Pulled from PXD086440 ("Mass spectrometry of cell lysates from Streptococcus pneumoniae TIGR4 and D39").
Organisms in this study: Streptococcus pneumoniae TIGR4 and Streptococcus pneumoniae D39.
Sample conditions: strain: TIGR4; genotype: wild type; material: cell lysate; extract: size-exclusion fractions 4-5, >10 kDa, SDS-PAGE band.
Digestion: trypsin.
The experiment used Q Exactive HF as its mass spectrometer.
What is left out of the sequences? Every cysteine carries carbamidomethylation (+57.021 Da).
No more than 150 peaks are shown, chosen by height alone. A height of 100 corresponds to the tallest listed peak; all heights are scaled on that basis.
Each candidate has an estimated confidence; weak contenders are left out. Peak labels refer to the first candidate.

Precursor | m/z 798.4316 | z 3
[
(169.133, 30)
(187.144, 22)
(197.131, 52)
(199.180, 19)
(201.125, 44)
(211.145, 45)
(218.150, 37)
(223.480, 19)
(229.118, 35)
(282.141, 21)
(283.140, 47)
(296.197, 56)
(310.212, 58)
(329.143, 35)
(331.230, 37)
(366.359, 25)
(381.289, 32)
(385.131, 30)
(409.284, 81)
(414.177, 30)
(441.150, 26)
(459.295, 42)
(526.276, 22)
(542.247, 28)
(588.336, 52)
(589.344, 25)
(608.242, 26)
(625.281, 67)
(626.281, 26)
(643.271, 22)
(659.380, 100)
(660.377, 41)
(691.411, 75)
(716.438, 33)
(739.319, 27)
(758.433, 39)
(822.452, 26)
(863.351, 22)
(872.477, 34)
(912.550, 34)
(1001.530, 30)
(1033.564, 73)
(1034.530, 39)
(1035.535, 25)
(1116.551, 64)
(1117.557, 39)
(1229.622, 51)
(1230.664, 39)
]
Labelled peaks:
- y2, 218.150
- y3, 331.230
- y4, 459.295
- y5, 588.336
- y6, 659.380
- y7, 758.433
- y8, 872.477
- y9, 1001.530
- y10, 1116.551
- y11, 1229.622
- b2, 211.145
- b3, 310.212
- b4, 409.284
- b7, 691.411
- b8, 822.452
- y2-NH3, 201.125
- b10-H2O, 1033.564
- b10-NH3, 1034.530
- int LD, 229.118
- int PAN, 283.140
- int PVV, 296.197
- int AEQ, 329.143
- int PANM, 414.177
- y5 isotope, 589.344
- y6 isotope, 660.377
- b10-NH3 isotope, 1035.535
- y10 isotope, 1117.557
Interpretation: LPVVPANMQTILDENVAEQLAK
Posterior probability: 0.99
Modifications: none; Theoretical neutral mass: 2392.2672 Da; Precursor mass error: +2.4 ppm; Backbone bonds with an ion: 15 of 21; Precursor neutral mass: 2392.273 Da; Order not fixed by the main ion series: L1-P2, P5-N7, Q9-I11, A21-K22